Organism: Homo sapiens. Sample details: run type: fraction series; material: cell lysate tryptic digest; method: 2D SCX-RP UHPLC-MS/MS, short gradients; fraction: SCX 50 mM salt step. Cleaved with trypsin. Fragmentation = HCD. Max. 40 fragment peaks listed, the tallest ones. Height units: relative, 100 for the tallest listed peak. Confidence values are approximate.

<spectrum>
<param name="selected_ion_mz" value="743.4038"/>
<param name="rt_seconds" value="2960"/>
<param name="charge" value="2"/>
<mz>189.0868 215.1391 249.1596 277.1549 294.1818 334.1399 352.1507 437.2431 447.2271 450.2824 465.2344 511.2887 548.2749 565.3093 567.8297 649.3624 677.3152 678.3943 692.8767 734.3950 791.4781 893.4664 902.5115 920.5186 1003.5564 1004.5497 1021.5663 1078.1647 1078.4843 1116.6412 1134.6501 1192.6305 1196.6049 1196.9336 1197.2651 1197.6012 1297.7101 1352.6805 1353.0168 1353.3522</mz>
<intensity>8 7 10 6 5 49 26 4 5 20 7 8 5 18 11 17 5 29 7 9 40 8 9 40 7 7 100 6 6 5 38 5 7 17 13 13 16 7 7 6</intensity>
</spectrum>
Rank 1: TSYLTELIDRFK, probability 99%
PTMs: none
Molecular formula: C68H108N16O21
Monoisotopic mass: 1484.7875 Da
Precursor mass error: +3.7 ppm
From protein: Serine/threonine-protein kinase 26 (STK26, Q9P289)
Protein's organism: Homo sapiens
Order not fixed by the main ion series: F11-K12
Identified fragments: y2 at 294.1818, y3 at 450.2824, y4 at 565.3093, y5 at 678.3943, y6 at 791.4781, y7 at 920.5186, y8 at 1021.5663, y8^2+ at 511.2887, y9 at 1134.6501, y9^2+ at 567.8297, y10 at 1297.7101, y10^2+ at 649.3624, y11^2+ at 692.8767, b2 at 189.0868, b3 at 352.1507, b4 at 465.2344, b10 at 1192.6305, y2-NH3 at 277.1549, y7-H2O at 902.5115, y8-H2O at 1003.5564, y8-NH3 at 1004.5497, y9-H2O at 1116.6412, b3-H2O at 334.1399, b4-H2O at 447.2271, b5-H2O at 548.2749, b6-H2O at 677.3152, a4 at 437.2431, precursor-H2O^2+ at 734.3950, int(LT) at 215.1391